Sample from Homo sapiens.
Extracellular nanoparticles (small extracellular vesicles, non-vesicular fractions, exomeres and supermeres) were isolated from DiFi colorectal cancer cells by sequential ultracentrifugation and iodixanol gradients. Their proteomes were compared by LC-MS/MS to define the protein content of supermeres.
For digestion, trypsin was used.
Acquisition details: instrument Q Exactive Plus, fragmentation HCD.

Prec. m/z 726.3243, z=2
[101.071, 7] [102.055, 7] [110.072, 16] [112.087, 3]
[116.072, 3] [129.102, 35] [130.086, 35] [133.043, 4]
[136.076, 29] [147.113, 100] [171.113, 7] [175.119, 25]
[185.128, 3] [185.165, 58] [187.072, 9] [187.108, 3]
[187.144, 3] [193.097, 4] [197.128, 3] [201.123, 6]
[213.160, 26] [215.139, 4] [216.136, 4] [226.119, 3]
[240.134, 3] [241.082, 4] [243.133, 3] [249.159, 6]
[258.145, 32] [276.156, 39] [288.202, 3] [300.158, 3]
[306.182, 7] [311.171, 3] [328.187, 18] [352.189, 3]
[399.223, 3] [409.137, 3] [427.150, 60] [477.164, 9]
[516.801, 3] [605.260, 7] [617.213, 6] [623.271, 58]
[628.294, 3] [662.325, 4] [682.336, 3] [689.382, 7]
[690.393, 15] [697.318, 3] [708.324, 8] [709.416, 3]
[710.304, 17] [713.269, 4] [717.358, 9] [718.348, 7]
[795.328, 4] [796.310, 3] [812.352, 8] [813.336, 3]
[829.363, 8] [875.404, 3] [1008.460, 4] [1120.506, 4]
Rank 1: VLDANDNSPVC(triox)EK (uncertain)
Ions assigned: 102.055: immonium E; 129.102: y1-H2O; 130.086: y1-NH3; 147.113: y1; 185.165: a2; 187.072: int. DA; 197.128: int. PV; 213.160: b2; 258.145: y2-H2O; 276.156: y2; 300.158: int. LDA; 328.187: b3; 399.223: b4; 409.137: y3-H2O; 427.150: y3; 477.164: int. PVC(triox)E; 605.260: y5-H2O; 623.271: y5; 628.294: b6; 710.304: y6; 829.363: b8; 1008.460: b10-NH3